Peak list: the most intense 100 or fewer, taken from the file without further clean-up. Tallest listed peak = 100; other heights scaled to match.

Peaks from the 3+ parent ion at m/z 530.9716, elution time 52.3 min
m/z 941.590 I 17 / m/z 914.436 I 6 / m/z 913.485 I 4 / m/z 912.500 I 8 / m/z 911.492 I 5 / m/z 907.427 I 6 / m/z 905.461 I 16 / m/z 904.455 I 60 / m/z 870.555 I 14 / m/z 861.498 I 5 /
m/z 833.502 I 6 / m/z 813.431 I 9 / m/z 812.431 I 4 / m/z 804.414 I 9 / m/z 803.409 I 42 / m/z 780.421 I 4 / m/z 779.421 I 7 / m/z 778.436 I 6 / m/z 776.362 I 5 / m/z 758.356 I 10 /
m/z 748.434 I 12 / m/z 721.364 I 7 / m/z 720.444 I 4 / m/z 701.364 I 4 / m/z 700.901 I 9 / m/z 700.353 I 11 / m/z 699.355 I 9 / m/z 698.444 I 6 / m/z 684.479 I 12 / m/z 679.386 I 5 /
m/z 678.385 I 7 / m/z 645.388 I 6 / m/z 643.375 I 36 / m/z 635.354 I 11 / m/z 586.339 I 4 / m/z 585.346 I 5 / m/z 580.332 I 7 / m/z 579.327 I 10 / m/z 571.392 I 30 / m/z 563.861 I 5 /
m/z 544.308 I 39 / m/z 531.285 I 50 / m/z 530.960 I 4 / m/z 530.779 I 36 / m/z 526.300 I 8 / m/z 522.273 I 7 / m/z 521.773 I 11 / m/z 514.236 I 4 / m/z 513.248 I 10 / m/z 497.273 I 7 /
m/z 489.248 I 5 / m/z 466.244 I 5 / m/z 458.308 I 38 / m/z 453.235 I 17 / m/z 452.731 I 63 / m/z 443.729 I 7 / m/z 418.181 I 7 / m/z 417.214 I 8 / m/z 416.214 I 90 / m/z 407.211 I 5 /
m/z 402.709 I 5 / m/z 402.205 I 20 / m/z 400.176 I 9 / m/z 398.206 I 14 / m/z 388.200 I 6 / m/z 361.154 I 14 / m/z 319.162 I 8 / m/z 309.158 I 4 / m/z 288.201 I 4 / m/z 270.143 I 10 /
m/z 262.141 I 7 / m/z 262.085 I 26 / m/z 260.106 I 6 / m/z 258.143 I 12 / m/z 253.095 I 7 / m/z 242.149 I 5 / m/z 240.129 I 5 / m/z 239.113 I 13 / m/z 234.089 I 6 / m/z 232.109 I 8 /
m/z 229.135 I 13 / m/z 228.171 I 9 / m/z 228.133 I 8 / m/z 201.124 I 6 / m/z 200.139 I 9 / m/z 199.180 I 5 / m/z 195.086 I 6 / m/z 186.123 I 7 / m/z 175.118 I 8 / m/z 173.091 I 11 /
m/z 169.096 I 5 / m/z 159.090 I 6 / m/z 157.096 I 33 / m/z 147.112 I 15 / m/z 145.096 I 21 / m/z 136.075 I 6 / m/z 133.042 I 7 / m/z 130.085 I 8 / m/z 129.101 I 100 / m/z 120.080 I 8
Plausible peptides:
  TAEYK(cam)AWLLGLLR (prob. 90%)
Mods: carbamidomethylation on K5
Theoretical neutral mass: 1589.8930 Da
Mass error: +0.0 ppm
Matched intensity: 15%
Bonds covered: 10 of 12
Order not shown by the fragments: T1-A2, G10-L11
Fragment annotation:
136.075 Imm-Y
145.096 a2
159.090 Imm-W
173.091 b2
175.118 y1
288.201 y2
458.308 y4
563.861 y9²⁺
571.392 y5
645.388 y10²⁺
684.479 y6
700.901 y11-H2O²⁺
721.364 b6
870.555 y7
907.427 b7
941.590 y8

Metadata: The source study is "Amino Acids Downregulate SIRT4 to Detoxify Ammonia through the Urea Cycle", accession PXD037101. The sample was obtained from Mus musculus. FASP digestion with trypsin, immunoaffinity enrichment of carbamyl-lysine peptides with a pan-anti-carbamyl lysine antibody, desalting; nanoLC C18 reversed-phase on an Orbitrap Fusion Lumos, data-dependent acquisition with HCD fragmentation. Conditions of this sample: material: liver; extract: carbamyl-lysine peptide immunoenrichment. Digestion enzyme: trypsin. These are HCD spectra acquired on Orbitrap Fusion Lumos.